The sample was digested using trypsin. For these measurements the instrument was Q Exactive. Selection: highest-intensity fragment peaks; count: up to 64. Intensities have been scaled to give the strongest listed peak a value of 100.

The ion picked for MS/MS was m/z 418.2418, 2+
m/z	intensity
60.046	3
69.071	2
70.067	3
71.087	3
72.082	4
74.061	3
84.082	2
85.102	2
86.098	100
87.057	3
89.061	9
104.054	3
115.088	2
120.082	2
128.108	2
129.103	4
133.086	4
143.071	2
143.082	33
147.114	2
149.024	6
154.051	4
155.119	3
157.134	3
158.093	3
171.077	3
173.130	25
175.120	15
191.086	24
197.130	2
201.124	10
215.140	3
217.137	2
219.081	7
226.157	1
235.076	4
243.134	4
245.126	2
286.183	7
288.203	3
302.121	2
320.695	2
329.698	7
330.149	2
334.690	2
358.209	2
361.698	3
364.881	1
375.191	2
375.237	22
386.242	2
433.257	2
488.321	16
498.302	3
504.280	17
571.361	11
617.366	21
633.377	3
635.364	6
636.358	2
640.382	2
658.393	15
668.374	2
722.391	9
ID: LSM[Oxidation]LSIR (confidence 0.99)
Modified residues: oxidation on M3 | Chemical formula: C35H66N10O11S | Intensity explained: 55% | Cleavages seen: 6 of 6 | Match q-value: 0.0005 | Neutral mass: 834.469 Da | Order taken from the database: none
Peak annotations:
175.12,y1
288.20,y2
375.24,y3
488.32,y4
635.36,y5
722.39,y6
361.70,y6^2
201.12,b2
158.09,y1-NH3
358.21,y3-NH3
571.36,y5-CH4SO
658.39,y6-CH4SO
329.70,y6-CH4SO^2
330.15,b3-H2O
173.13,a2
386.24,prec-CH4SO^2
235.08,internal SM[Oxidation]
60.05,S immonium
86.10,L/I immonium
104.05,M immonium